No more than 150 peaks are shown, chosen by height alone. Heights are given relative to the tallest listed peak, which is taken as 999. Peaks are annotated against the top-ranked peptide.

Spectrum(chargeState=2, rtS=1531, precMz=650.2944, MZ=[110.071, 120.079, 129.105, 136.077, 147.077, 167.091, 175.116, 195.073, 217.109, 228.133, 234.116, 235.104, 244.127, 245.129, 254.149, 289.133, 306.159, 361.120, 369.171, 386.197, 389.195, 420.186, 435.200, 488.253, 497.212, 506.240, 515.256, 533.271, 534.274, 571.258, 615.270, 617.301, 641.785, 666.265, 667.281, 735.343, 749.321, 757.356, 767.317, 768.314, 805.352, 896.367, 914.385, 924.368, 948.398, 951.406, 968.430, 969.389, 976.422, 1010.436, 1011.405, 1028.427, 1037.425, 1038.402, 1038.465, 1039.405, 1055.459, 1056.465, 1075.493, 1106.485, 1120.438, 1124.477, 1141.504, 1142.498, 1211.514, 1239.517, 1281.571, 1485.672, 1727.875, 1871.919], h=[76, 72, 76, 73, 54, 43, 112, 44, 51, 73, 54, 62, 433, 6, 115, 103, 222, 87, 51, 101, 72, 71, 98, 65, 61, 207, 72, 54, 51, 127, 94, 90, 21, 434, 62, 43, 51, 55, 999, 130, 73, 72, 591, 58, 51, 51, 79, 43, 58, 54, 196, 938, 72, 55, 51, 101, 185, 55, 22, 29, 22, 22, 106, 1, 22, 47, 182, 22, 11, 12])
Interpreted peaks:
120.08,imm. F
175.12,y1+
228.13,internal IN
254.15,b3-H2O+
289.13,y2-NH3+
306.16,y2+
361.12,internal C[+57.0215]AE
369.17,b4-NH3+
435.20,y3+
506.24,y4+
515.26,b5-H2O+
533.27,b5+
571.26,y9++
641.79,p-NH3++
666.27,y5+
767.32,y6+
768.31,y6+ 13C
896.37,y7-H2O+
914.39,y7+
976.42,b9-H2O+
1011.41,y8-NH3+
1028.43,y8+
1124.48,y9-NH3+
1141.50,y9+
1142.50,y9+ 13C
1211.51,y10-NH3+
Rank 1: ASINFTC[+57.0215]AEMR (65%); or ASLNFTC[+57.0215]AEMR (35%)
The sequence fits with Ile and with Leu.
Observed mass: 1298.574 Da

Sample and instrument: Embryos from imbibed half-grains were extracted in 8 M urea, digested with Lys-C and trypsin, and SDB-XC desalted. Phosphopeptides were enriched by HAMMOC titania tips and analysed by LC-MS/MS on a TripleTOF 5600. Experimental condition: organism: Hordeum vulgare; strain: Golden Promise; material: embryo; extract: phosphopeptide enrichment (HAMMOC, titania). The sample was digested using trypsin. MS used: TripleTOF 5600.